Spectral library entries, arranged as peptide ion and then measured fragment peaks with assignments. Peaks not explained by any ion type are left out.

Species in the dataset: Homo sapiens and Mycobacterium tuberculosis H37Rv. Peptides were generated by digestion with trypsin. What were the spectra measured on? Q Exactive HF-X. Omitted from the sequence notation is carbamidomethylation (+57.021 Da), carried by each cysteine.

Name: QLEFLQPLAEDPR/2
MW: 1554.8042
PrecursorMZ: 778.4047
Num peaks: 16
101.0710 23 a1
102.0550 9 Imm-E
120.0810 59 Imm-F
175.1190 18 y1
214.1550 13 a2
224.1390 6 b2-H2O
225.1230 7 b2-NH3
242.1500 12 b2
272.1720 100 y2
354.1660 10 b3-NH3
371.1930 9 b3
501.2330 8 b4-NH3
797.4150 31 y7
925.4750 9 y8
1038.5570 7 y9
1314.6689 6 y11
How sure: 99%

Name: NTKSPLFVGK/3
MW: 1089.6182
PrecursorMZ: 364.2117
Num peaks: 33
101.1070 3 Imm-K
120.0810 80 Imm-F
129.1020 100 y1-H2O
130.0860 33 y1-NH3
147.1120 40 y1
183.1490 8 int. PL-CO
185.0920 3 int. SP
186.1230 17 y2-H2O
187.1070 7 y2-NH3
188.1030 4 a2
204.1340 83 y2
211.1440 16 int. PL
216.0970 4 b2
219.1480 22 int. FV-CO
225.6380 5 y4++
230.1490 5 int. TK
247.1430 5 int. FV
255.6360 4 b5-H2O++
264.6410 5 b5++
303.2010 36 y3
327.1650 8 b3-NH3
344.1930 5 b3
358.2120 3 precursor-H2O+++
413.2120 13 b4-H2O
414.1940 9 b4-NH3
431.2230 18 b4
450.2690 44 y4
510.2680 4 b5-H2O
528.2760 8 b5
563.3540 5 y5
641.3600 5 b6
660.4030 4 y6
747.4360 4 y7
How sure: 99%